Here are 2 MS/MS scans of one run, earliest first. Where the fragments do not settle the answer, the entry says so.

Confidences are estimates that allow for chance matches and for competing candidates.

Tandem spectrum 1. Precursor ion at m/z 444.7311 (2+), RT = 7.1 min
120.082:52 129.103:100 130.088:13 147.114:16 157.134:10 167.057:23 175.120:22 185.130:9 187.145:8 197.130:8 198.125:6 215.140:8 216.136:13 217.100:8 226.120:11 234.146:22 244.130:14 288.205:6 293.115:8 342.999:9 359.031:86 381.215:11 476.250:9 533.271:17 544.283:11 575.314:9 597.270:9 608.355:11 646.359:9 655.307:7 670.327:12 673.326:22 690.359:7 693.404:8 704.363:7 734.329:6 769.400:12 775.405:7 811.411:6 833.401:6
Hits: {"SKEYFSK": "probable, 90%"}
Chemical formula: C41H61N9O13; Monoisotopic mass: 887.4389 Da; Share of listed intensity explained: 43%; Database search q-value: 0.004
Fragment ions:
120.082 52 imm F
129.103 100 y1-H2O
130.088 13 y1-NH3
147.114 16 y1
157.134 10 ?
167.057 23 ?
175.120 22 ?
185.130 9 ?
187.145 8 ?
197.130 8 ?
198.125 6 b2-H2O
215.140 8 ?
216.136 13 b2
217.100 8 ?
226.120 11 ?
234.146 22 y2
244.130 14 ?
288.205 6 ?
293.115 8 ?
342.999 9 ?
359.031 86 ?
381.215 11 y3
476.250 9 ?
533.271 17 ?
544.283 11 y4
575.314 9 ?
597.270 9 ?
608.355 11 ?
646.359 9 ?
655.307 7 b5
670.327 12 ?
673.326 22 y5
690.359 7 ?
693.404 8 ?
704.363 7 ?
734.329 6 ?
769.400 12 ?
775.405 7 ?
811.411 6 ?
833.401 6 ?

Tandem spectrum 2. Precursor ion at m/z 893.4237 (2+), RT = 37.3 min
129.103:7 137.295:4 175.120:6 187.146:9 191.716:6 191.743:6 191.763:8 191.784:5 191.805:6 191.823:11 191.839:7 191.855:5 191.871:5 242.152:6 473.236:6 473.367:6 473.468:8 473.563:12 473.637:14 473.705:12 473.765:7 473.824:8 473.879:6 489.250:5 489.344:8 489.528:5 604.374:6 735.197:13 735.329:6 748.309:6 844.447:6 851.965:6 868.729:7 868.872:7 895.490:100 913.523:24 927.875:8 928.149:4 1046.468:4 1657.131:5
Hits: unidentified

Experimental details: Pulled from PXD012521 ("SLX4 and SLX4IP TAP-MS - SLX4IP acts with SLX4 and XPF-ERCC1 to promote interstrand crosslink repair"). The analysed material came from Homo sapiens. Tandem affinity purification–mass spectrometry was used to identify interaction partners of SLX4IP and SLX4 in interstrand crosslink repair. HEK293T cells stably expressed SFB-tagged SLX4IP (C-terminal tag) or SLX4 (N- or C-terminal tag), either untreated or treated with mitomycin C; one purification per condition. Conditions of this sample: strain: HEK293T; material: cells; treatment: untreated; extract: tandem affinity purification (streptavidin and S-protein beads). The proteins underwent trypsin digestion. MS/MS on Q Exactive, fragmentation by HCD.